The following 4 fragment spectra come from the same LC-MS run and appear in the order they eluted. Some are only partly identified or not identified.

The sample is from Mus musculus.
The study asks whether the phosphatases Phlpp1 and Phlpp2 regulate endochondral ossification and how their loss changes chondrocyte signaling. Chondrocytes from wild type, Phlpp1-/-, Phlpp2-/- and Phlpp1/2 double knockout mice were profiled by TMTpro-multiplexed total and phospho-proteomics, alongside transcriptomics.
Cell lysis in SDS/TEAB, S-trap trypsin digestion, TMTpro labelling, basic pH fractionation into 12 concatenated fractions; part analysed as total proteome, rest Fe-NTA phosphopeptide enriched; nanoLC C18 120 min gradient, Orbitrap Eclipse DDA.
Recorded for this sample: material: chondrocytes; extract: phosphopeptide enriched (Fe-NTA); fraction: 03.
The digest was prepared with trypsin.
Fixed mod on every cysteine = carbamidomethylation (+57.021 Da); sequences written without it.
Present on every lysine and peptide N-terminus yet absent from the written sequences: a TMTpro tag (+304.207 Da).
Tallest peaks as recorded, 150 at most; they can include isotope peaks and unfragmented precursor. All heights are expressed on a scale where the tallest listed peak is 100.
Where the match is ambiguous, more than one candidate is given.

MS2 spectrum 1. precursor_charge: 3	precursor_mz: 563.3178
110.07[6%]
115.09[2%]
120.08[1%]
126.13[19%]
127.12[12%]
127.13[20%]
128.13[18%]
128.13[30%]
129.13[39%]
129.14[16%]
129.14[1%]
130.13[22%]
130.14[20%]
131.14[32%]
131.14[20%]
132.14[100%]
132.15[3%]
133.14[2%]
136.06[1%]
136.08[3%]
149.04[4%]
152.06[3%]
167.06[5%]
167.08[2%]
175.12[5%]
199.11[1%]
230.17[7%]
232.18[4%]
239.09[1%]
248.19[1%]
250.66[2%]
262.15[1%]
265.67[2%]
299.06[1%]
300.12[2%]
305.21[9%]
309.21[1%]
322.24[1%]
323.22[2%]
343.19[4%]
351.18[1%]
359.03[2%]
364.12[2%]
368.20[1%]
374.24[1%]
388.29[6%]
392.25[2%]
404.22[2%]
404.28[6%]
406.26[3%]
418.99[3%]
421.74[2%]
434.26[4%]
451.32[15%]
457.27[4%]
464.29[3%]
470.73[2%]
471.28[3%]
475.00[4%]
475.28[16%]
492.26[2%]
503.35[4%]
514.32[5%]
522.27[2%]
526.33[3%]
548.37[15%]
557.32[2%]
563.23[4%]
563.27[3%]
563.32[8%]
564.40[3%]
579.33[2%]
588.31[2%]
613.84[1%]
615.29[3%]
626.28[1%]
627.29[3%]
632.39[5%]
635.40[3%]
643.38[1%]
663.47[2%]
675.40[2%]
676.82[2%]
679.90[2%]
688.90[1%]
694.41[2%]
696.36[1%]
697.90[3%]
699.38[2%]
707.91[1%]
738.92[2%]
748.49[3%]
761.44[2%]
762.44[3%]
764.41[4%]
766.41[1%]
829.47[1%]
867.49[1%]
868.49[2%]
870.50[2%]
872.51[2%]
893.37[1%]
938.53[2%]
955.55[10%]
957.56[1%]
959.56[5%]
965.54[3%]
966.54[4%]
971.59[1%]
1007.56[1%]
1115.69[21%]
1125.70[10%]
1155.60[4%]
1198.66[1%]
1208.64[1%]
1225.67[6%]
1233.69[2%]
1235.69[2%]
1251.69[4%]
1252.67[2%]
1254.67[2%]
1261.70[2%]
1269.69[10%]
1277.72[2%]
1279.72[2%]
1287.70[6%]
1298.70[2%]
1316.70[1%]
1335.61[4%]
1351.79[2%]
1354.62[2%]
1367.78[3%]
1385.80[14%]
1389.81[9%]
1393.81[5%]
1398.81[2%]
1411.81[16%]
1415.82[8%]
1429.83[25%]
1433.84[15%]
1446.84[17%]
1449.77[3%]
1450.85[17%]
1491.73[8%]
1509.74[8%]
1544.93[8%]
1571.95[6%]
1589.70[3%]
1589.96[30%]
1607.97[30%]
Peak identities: 451.32 y1 +K, 548.37 y2 +P, 635.40 y3 +S, 748.49 y4 +L, 1115.69 y7 +PNR, 406.26 b1 +T, 470.73 b5^2, 475.28 b2-H3PO4, 421.74 b5-H3PO4^2, 557.32 precursor-H2O^3, 563.32 precursor^3, 305.21 cleaved tag, 126.13 reporter, 127.12 reporter, 127.13 reporter, 128.13 reporter, 128.13 reporter, 129.13 reporter, 129.14 reporter, 129.14 reporter, 130.13 reporter, 130.14 reporter, 131.14 reporter, 131.14 reporter, 132.14 reporter, 132.15 reporter, 133.14 reporter
Leading candidate: TS[Phospho]PNRLSPK
Estimated confidence: near certain
Chemical formula: C58[13C]14H125N16[15N]4O23P
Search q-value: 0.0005

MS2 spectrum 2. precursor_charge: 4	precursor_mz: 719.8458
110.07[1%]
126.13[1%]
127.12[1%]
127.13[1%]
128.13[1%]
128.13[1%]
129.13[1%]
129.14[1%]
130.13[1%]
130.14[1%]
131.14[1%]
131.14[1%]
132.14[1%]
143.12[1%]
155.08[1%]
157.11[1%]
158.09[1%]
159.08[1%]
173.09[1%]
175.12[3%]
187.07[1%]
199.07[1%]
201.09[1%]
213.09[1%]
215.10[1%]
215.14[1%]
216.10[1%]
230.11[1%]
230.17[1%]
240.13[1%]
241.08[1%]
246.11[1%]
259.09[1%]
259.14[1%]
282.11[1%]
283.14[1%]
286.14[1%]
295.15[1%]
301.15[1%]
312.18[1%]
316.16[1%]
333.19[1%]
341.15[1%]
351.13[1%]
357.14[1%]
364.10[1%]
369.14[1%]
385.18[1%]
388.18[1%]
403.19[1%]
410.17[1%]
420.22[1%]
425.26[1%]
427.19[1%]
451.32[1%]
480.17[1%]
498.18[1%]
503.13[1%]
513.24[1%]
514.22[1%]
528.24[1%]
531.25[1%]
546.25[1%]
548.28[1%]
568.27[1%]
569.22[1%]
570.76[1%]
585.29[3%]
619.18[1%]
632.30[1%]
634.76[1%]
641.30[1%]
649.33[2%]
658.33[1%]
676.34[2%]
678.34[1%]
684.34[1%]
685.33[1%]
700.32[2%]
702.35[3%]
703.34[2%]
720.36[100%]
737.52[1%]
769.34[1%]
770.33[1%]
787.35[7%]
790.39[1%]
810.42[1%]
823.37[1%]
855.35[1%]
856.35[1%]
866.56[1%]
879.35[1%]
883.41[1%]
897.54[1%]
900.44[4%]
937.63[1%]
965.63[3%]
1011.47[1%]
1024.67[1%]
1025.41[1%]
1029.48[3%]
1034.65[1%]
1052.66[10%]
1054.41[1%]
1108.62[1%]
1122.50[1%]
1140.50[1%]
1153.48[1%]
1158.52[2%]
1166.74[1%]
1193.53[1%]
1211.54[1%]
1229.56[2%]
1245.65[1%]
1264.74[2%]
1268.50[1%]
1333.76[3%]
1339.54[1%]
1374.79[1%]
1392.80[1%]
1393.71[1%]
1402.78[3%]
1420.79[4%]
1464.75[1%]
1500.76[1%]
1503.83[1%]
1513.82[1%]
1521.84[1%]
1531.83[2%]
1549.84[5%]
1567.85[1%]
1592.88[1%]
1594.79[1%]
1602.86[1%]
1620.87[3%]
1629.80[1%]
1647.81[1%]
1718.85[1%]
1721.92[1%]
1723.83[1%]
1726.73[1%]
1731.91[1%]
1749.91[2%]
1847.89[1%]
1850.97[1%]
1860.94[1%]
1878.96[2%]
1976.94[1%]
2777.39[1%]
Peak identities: 175.12 y1 +R, 312.18 y2 +H, 425.26 y3 +L, 585.29 y4 +C, 700.32 y5 +D, 787.35 y6 +S, 900.44 y7 +L, 1029.48 y8 +E, 1158.52 y9 +E, 1229.56 y10 +A, 737.52 b1 +K, 866.56 b2 +E, 965.63 b3 +V, 1052.66 b4 +S, 1264.74 b6 +PD, 1647.81 b9 +S[Phospho]SE, 1718.85 b10 +A, 1847.89 b11 +E, 1976.94 b12 +E, 157.11 y1-H2O, 158.09 y1-NH3, 295.15 y2-NH3, 568.27 y4-NH3, 769.34 y6-H2O, 770.33 y6-NH3, 883.41 y7-NH3, 1011.47 y8-H2O, 1140.50 y9-H2O, 570.76 y9-H2O^2, 1211.54 y10-H2O, 1726.73 y15-H3PO4, 1034.65 b4-H2O, 1333.76 b7-H3PO4, 1420.79 b8-H3PO4, 1500.76 b8-H2O, 1549.84 b9-H3PO4, 1629.80 b9-H2O, 1620.87 b10-H3PO4, 1749.91 b11-H3PO4, 1878.96 b12-H3PO4, 937.63 a3, 1024.67 a4, 173.09 internal-EA-CO, 201.09 internal-EA, 213.09 internal-PD, 241.08 internal-EE-H2O, 259.09 internal-EE, 110.07 H immonium, 126.13 reporter, 127.12 reporter, 127.13 reporter, 128.13 reporter, 128.13 reporter, 129.13 reporter, 129.14 reporter, 130.13 reporter, 130.14 reporter, 131.14 reporter, 131.14 reporter, 132.14 reporter
Leading candidate: KEVSPDS[Phospho]SEAEELSDCLHR
Estimated confidence: likely
Other contenders: KEVSPDSS[Phospho]EAEELSDCLHR (long shot)
Too few site-determining ions to place the modification firmly.

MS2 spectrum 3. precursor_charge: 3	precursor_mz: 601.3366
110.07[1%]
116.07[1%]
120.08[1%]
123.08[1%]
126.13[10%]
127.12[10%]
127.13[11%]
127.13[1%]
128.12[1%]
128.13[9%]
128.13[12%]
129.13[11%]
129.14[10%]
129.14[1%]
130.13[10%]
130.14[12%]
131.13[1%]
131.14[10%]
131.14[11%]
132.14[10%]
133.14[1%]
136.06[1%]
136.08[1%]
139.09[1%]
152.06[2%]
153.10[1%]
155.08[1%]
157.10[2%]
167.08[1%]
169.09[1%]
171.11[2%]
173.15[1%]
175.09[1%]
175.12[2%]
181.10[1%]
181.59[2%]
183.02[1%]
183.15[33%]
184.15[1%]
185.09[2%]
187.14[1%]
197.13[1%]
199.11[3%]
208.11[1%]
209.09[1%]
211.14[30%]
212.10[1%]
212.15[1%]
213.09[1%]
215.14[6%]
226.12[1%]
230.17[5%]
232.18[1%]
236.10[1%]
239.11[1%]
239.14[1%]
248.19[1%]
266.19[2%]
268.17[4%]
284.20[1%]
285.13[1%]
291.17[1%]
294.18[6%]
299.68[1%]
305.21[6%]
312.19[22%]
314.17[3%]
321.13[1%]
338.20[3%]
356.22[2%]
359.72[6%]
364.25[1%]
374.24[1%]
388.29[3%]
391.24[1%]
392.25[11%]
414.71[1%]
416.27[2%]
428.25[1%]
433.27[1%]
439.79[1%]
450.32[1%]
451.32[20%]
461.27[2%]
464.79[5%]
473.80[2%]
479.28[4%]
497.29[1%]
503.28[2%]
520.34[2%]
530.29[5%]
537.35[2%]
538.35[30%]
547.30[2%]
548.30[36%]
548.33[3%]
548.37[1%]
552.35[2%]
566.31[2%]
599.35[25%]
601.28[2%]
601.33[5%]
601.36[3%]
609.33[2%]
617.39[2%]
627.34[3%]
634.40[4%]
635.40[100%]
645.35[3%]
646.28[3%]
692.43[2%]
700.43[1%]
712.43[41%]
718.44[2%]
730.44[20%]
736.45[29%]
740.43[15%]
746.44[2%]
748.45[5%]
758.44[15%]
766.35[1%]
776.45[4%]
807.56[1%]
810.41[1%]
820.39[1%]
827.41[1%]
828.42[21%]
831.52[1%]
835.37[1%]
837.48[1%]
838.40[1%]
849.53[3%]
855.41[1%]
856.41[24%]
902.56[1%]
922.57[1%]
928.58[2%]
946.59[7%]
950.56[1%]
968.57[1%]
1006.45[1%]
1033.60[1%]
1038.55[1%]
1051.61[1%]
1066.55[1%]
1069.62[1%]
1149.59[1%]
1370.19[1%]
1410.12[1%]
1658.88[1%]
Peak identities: 451.32 y1 +K, 538.35 y2 +S, 635.40 y3 +P, 736.45 y4 +T, 849.53 y5 +L, 946.59 y6 +P, 473.80 y6^2, 392.25 b1 +S, 479.28 b2 +S, 646.28 b3 +S[Phospho], 856.41 b5 +PI, 1066.55 b7 +PL, 520.34 y2-H2O, 617.39 y3-H2O, 718.44 y4-H2O, 359.72 y4-H2O^2, 831.52 y5-H2O, 416.27 y5-H2O^2, 928.58 y6-H2O, 464.79 y6-H2O^2, 461.27 b2-H2O, 548.30 b3-H3PO4, 645.35 b4-H3PO4, 758.44 b5-H3PO4, 838.40 b5-H2O, 968.57 b7-H3PO4, 1069.62 b8-H3PO4, 1149.59 b8-H2O, 364.25 a1, 828.42 a5, 1038.55 a7, 157.10 internal-PS-CO, 167.08 internal-PS-H2O, 171.11 internal-TP-CO, 181.10 internal-TP-H2O, 183.15 internal-PI-CO, 185.09 internal-PS, 187.14 internal-LT-CO, 197.13 internal-LT-H2O, 199.11 internal-TP, 211.14 internal-PI, 215.14 internal-LT, 294.18 internal-PLT-H2O, 312.19 internal-PLT, 305.21 cleaved tag, 126.13 reporter, 127.12 reporter, 127.13 reporter, 127.13 reporter, 128.12 reporter, 128.13 reporter, 128.13 reporter, 129.13 reporter, 129.14 reporter, 129.14 reporter, 130.13 reporter, 130.14 reporter, 131.13 reporter, 131.14 reporter, 131.14 reporter, 132.14 reporter, 133.14 reporter, 184.15 internal-PI-CO 13C, 212.15 internal-PI 13C
Leading candidate: SSS[Phospho]PIPLTPSK
Estimated confidence: near certain
Chemical formula: C65[13C]14H135N14[15N]4O26P
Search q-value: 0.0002

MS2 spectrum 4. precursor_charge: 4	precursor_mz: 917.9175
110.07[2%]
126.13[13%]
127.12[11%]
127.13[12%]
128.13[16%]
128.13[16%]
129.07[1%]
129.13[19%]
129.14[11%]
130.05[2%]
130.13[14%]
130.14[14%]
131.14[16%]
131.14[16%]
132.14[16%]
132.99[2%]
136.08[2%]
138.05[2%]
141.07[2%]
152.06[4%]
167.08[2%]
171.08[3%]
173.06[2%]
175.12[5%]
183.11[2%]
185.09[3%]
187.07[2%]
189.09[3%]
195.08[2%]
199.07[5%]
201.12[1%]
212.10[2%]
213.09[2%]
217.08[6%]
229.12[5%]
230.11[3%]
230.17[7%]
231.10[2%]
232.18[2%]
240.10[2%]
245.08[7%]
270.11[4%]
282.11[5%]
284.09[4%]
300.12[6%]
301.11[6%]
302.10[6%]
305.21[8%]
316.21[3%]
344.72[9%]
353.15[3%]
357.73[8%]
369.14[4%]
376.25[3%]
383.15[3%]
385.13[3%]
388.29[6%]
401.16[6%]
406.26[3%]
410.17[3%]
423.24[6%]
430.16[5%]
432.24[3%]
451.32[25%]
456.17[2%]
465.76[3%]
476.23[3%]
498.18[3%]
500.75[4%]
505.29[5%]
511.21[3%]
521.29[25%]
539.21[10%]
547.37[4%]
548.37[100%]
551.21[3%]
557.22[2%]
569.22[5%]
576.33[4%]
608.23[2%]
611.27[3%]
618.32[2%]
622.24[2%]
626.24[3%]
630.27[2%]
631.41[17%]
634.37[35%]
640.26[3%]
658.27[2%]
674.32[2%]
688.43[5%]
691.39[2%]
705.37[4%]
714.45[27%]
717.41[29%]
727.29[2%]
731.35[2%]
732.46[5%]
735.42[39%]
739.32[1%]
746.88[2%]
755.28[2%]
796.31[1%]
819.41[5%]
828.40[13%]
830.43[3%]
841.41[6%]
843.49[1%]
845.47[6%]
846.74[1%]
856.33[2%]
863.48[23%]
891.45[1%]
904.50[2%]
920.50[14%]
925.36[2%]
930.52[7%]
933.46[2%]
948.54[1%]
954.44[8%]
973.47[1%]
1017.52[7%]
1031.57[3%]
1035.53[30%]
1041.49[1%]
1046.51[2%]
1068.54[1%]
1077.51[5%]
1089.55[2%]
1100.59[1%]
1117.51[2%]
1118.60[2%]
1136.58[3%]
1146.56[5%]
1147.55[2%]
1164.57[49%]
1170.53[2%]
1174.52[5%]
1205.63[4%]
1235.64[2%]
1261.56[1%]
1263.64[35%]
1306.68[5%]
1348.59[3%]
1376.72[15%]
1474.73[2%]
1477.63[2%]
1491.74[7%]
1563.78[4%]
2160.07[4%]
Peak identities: 451.32 y1 +K, 548.37 y2 +P, 830.43 y4 +TT[Phospho], 1046.51 y6 +SE, 406.26 b1 +T, 521.29 b2 +D, 634.37 b3 +L, 735.42 b4 +T, 863.48 b5 +Q, 920.50 b6 +G, 1035.53 b7 +D, 1164.57 b8 +E, 1263.64 b9 +V, 1376.72 b10 +I, 1491.74 b11 +D, 631.41 y3-H3PO4, 316.21 y3-H3PO4^2, 732.46 y4-H3PO4, 948.54 y6-H3PO4, 717.41 b4-H2O, 845.47 b5-H2O, 1017.52 b7-H2O, 1146.56 b8-H2O, 1474.73 b11-NH3, 1136.58 a8, 1235.64 a9, 129.07 internal-AG, 171.08 internal-TS-H2O, 173.06 internal-GD, 187.07 internal-GE, 189.09 internal-TS, 199.07 internal-DT-H2O, 201.12 internal-DL-CO, 212.10 internal-TQ-H2O, 213.09 internal-ET-H2O, 217.08 internal-DT, 229.12 internal-DL, 230.11 internal-TQ, 231.10 internal-ET, 245.08 internal-DE, 284.09 internal-GDE-H2O, 301.11 internal-QGD, 302.10 internal-GDE, 401.16 internal-GDEV, 430.16 internal-QGDE, 305.21 cleaved tag, 126.13 reporter, 127.12 reporter, 127.13 reporter, 128.13 reporter, 128.13 reporter, 129.13 reporter, 129.14 reporter, 130.13 reporter, 130.14 reporter, 131.14 reporter, 131.14 reporter, 132.14 reporter, 1147.55 b8-H2O 13C
Leading candidate: TDLTQGDEVIDTTS[Phospho]EAGETSSTSETT[Phospho]PK
Estimated confidence: long shot
Other contenders: TDLTQGDEVIDTTSEAGETSSTS[Phospho]ETT[Phospho]PK (long shot); TDLTQGDEVIDTTSEAGETSS[Phospho]TSETT[Phospho]PK (long shot); TDLTQGDEVIDTTSEAGETS[Phospho]STSETT[Phospho]PK (long shot)
Too few site-determining ions to place the modification firmly.